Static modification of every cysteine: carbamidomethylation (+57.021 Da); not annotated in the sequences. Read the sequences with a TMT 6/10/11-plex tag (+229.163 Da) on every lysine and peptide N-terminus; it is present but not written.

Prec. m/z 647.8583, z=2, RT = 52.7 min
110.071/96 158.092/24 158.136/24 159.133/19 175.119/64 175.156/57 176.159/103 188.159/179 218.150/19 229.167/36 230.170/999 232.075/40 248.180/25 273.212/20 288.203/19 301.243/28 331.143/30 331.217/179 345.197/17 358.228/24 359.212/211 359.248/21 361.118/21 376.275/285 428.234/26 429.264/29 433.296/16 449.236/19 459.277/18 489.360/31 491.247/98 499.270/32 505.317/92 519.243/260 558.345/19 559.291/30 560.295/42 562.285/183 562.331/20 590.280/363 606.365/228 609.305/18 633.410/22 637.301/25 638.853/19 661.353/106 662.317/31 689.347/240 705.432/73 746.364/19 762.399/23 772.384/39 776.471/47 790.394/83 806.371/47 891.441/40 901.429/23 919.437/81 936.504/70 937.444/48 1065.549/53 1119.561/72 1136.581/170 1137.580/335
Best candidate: ECAVTEK [0.99]
Modifications: only the fixed ones; Elemental formula: C49[13C]8H97N11[15N]2O18S; Precursor mass error: +1.2 ppm; Taxon: Homo sapiens; Stretches of unproven order: none
Marked peaks: 230.170: cleaved tag, 590.280: b(3)+, 376.275: y(1)+, 519.243: b(2)+, 689.347: b(4)+, 606.365: y(3)+, 359.212: b(1)+, 562.285: a(3)+, 331.217: a(1)+, 661.353: a(4)+, 491.247: a(2)+, 505.317: y(2)+, 790.394: b(5)+, 919.437: b(6)+, 705.432: y(4)+, 936.504: y(6)+, 776.471: y(5)+, 232.075: int(CA), 891.441: a(6)+, 772.384: b(5)-H2O+, 331.143: int(CAV), 901.429: b(6)-H2O+, 762.399: a(5)+, 359.248: y(1)-NH3+, 638.853: precursor-H2O++

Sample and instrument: Sampled organism(s): Homo sapiens. Recorded for this sample: strain: KKU-100; material: biliary tract cancer cells; extract: whole proteome. Digested with trypsin. The instrument used was Q Exactive.